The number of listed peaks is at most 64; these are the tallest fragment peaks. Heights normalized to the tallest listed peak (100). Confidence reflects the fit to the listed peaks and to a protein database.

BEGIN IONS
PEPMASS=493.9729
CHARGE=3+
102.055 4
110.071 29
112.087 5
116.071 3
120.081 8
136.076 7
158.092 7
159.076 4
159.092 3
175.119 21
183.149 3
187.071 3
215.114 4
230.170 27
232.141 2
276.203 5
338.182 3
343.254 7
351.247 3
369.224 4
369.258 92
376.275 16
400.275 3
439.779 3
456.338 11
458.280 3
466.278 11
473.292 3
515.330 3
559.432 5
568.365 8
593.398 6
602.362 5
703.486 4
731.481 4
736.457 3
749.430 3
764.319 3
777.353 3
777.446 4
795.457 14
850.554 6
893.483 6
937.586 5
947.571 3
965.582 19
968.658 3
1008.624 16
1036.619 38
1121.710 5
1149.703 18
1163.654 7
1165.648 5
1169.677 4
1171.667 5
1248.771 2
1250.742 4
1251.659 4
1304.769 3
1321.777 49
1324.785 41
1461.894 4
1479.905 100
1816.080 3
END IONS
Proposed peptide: [+229.1629]-K[+229.1629]GSFSALVGR
Estimated probability: 99%
Alternatives: none in contention
Elemental formula: C61[13C]8H116N16[15N]2O17; Calculated monoisotopic mass: 1478.8975 Da; Precursor error: -0.4 ppm; Cleavages seen: 8 of 9; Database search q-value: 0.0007; Organism: Homo sapiens
Fragment matches: 112.087 is imm R-NH3 | 120.081 is imm F | 158.092 is y(1)-NH3 | 175.119 is y(1) | 215.114 is y(2)-NH3 | 230.170 is intact tag | 232.141 is y(2) | 439.779 is b(4)++ | 515.330 is y(5) | 559.432 is a(1) | 602.362 is y(6) | 703.486 is a(3) | 731.481 is b(3) | 749.430 is y(7) | 893.483 is y(9) | 937.586 is a(5) | 947.571 is b(5)-H2O | 965.582 is b(5) | 1008.624 is a(6) | 1036.619 is b(6) | 1121.710 is a(7) | 1149.703 is b(7) | 1248.771 is b(8) | 1479.905 is precursor

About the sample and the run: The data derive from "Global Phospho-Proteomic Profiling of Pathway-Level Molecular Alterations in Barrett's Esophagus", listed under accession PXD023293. The biological material was derived from Homo sapiens. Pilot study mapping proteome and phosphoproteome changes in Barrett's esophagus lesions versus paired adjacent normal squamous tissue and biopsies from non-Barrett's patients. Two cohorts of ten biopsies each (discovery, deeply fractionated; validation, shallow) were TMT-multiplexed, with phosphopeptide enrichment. Conditions of this sample: material: esophageal biopsy; multiplexed: Barrett's esophagus, paired adjacent normal and non-Barrett's control biopsies. The proteins were cleaved with trypsin. Which instrument? Q Exactive HF-X. Processing: isotope clusters collapsed and converted to charge 1; other peaks left as measured.